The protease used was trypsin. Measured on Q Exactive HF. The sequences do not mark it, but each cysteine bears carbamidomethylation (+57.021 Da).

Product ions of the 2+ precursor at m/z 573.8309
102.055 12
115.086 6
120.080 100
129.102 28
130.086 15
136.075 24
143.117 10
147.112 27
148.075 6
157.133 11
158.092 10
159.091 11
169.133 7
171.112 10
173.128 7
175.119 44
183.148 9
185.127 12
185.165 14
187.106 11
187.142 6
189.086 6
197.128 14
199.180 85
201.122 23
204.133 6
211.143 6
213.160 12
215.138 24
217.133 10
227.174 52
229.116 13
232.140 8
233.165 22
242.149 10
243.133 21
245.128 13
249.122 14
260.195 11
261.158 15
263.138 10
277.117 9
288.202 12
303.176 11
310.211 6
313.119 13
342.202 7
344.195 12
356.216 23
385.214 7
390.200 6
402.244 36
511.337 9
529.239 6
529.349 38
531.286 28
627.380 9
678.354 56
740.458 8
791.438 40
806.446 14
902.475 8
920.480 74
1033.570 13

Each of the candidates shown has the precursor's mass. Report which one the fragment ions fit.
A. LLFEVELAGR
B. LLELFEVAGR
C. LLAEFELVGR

B, peptide LLELFEVAGR.

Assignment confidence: high
Peak annotations:
  175.119 y1+
  232.140 y2+
  303.176 y3+
  402.244 y4+
  531.286 y5+
  678.354 y6+
  791.438 y7+
  920.480 y8+
  1033.570 y9+
  227.174 b2+
  356.216 b3+
  158.092 y1-NH3+
  385.214 y4-NH3+
  902.475 y8-H2O+
  199.180 a2+
  143.117 int VA-CO
  171.112 int VA
  201.122 int EV-CO
  215.138 int LE-CO
  229.116 int EV
  233.165 int LF-CO
  243.133 int LE
  249.122 int FE-CO
  261.158 int LF
  277.117 int FE
  390.200 int ELF
  102.055 immonium E
  120.080 immonium F